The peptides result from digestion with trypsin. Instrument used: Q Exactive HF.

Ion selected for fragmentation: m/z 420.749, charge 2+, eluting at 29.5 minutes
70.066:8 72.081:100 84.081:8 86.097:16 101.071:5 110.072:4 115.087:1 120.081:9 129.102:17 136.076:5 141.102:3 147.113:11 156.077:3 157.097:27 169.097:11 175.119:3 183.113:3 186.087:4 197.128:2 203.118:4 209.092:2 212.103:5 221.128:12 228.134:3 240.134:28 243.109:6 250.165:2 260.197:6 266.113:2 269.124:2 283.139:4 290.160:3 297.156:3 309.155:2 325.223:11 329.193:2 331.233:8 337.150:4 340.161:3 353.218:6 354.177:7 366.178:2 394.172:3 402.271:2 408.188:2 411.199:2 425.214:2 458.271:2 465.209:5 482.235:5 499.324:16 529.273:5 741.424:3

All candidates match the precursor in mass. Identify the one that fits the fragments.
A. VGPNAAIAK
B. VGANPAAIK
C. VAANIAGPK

Answer: B
Compare the matched b and y ions: 5 for A, 9 for B and 2 for C.

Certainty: 0.99
Annotated peaks:
  70.07 Imm-P
  72.08 Imm-V
  84.08 Imm-K-NH3
  86.10 Imm-L/I
  129.10 a2
  141.10 internal-PA-CO
  147.11 y1
  157.10 b2
  169.10 internal-PA
  186.09 internal-AN
  212.10 internal-NP
  228.13 b3
  240.13 internal-PAA
  243.11 internal-GAN
  250.17 y5++
  260.20 y2
  283.14 internal-ANP
  331.23 y3
  340.16 internal-GANP
  353.22 internal-PAAI
  354.18 internal-ANPA
  402.27 y4
  499.32 y5
  741.42 y8